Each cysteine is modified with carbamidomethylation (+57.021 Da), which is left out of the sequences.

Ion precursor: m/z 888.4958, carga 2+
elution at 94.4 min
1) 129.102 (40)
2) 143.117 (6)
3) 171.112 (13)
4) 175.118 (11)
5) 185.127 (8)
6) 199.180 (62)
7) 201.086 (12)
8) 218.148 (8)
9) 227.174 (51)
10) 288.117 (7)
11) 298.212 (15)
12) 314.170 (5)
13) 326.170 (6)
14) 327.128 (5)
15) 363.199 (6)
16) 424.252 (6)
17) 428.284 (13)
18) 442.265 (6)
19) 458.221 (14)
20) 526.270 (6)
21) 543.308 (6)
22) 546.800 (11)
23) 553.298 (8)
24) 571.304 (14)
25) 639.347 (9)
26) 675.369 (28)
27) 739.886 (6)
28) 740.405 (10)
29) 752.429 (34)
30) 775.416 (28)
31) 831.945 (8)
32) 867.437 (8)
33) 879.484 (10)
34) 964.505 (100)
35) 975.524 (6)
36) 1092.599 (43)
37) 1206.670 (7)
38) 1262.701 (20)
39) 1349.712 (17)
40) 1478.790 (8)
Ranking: none found
Precursor neutral mass: 1774.977 Da

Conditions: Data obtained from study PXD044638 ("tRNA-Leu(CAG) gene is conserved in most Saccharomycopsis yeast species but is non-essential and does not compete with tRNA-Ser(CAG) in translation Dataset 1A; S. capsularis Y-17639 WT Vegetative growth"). The analysed material came from Saccharomycopsis capsularis. The study tests whether the conserved tRNA-Leu(CAG) gene in Saccharomycopsis yeasts leads to leucine translation of CUG codons, which are normally read as serine. This dataset holds proteomics of wild-type S. capsularis grown vegetatively on YPD agar, measured as whole cell lysates or pseudo-fractions. Conditions of this sample: strain: NRRL Y-17639; genotype: wild type; material: cells; medium: YPD agar; time: vegetative growth, 3 days. Proteolytic enzyme: trypsin. How were the spectra acquired? On Q Exactive, using HCD.